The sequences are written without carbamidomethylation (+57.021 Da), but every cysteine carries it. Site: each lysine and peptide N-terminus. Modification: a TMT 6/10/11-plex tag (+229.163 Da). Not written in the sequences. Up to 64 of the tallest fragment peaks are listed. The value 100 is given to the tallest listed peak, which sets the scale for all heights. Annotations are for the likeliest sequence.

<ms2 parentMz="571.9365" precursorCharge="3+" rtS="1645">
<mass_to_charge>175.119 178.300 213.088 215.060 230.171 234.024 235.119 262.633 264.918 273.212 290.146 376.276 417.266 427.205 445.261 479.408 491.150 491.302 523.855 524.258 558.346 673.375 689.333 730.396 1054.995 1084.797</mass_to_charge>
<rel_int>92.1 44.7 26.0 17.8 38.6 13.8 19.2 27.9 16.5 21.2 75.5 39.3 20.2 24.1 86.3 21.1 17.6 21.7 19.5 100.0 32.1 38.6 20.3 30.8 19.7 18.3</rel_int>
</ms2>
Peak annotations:
- 175.119: y1+
- 290.146: y2+
- 427.205: y3+
- 524.258: y4+
- 262.633: y4++
- 445.261: b3+
- 558.346: b4+
- 673.375: b5+
- 730.396: b6+
- 273.212: a1+
- 417.266: a3+
- 213.088: int(DP)
- 235.119: int(PH)
- 230.171: cleaved tag
Best match: AGSIDGTDEDPHDR 99%
Modifications: only the fixed ones; Formula: C66[13C]4H109N20[15N]O29; Calculated monoisotopic mass: 1712.7805 Da; Precursor error: +4.2 ppm; Bonds covered: 8 of 13; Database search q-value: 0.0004

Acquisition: The sample originates from Mus musculus. Conditions of this sample: material: spinal cord, Triton X-100 insoluble fraction; extract: 0.5% Triton X-100 insoluble fraction. The protein sample was treated with trypsin for digestion. Which instrument? Orbitrap Fusion Lumos.